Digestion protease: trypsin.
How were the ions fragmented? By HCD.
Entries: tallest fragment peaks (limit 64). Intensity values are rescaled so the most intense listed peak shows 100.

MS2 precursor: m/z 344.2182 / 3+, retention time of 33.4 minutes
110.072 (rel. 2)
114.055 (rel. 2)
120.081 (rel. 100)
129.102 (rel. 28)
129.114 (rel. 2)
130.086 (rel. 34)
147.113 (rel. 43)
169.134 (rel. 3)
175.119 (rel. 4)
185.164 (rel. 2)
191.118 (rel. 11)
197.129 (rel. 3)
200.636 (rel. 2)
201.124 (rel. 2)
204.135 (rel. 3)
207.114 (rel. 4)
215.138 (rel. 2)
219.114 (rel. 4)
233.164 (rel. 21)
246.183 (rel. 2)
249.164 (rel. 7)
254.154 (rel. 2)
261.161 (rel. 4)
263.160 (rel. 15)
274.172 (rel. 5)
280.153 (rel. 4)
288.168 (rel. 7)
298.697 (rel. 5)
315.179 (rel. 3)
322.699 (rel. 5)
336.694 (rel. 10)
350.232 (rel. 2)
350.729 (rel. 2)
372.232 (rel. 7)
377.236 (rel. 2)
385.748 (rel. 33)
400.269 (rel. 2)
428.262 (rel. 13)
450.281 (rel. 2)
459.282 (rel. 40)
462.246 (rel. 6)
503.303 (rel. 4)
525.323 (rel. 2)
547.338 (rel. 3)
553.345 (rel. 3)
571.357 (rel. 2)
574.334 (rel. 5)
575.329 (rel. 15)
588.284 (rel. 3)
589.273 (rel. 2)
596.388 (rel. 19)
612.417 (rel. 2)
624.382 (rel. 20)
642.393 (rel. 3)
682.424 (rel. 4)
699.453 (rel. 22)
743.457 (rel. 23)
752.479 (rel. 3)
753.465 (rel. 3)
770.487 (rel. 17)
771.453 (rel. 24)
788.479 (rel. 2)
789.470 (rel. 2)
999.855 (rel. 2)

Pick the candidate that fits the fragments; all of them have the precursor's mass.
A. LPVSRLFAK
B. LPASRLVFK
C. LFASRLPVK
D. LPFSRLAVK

LFASRLPVK, listed as C.

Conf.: almost certain, 99%
Interpreted peaks: immonium F 120.081 | y1-H2O 129.102 | immonium R 129.114 | y1-NH3 130.086 | y1 147.113 | int. PV-CO 169.134 | int. FA-CO 191.118 | int. PV 197.129 | int. FA 219.114 | a2 233.164 | y2 246.183 | b2 261.161 | b5++ 288.168 | int. ASR 315.179 | y6++ 350.232 | y7-NH3++ 377.236 | y7++ 385.748 | int. ASRL 428.262 | y8-H2O++ 450.281 | y8++ 459.282 | int. FASR 462.246 | a5 547.338 | b5 575.329 | y5 612.417 | y6-NH3 682.424 | y6 699.453 | y7-H2O 752.479 | y7-NH3 753.465 | y7 770.487